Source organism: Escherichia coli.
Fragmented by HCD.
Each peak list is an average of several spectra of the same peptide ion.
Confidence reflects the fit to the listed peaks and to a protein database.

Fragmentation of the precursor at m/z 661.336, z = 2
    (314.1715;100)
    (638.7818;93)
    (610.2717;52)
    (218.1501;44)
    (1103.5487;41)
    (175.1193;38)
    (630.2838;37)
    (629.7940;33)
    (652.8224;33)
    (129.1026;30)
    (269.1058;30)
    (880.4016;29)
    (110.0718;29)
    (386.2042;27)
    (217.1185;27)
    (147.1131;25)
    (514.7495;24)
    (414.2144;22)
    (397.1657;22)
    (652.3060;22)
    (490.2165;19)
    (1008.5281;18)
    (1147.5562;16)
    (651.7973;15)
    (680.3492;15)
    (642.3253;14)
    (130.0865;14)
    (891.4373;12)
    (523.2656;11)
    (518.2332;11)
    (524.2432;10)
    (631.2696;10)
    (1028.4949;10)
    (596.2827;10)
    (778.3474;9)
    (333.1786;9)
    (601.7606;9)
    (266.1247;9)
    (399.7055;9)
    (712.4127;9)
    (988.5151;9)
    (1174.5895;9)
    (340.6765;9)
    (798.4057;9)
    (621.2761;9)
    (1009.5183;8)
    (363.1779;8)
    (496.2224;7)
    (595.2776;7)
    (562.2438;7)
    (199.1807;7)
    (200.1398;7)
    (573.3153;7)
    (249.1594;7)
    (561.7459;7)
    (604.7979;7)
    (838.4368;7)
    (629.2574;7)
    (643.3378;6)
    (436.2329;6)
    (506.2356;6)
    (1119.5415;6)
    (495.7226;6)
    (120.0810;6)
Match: IYHIDRGYER (confidence 99%)
Molecular formula: C59H88N18O17
Monoisotopic mass: 1320.6575 Da
Order not fixed by the main ion series: I4-D5, G7-E9
Fragment assignments: immonium H at 110.07, y1 at 175.12, a2 at 249.16, y5²⁺ at 340.68, b6²⁺ at 399.71, b3 at 414.21, y4-H2O at 506.24, y8-NH3²⁺ at 514.75, y8²⁺ at 523.27, y4 at 524.24, y9-NH3²⁺ at 596.28, y9²⁺ at 604.80, b5 at 642.33, b5 13C at 643.34, precursor-NH3²⁺ at 652.82, y5 at 680.35, y6-NH3 at 778.35, b6 at 798.41, b7-NH3 at 838.44, y7-NH3 at 891.44, y8-NH3 at 1028.49, b9 at 1147.56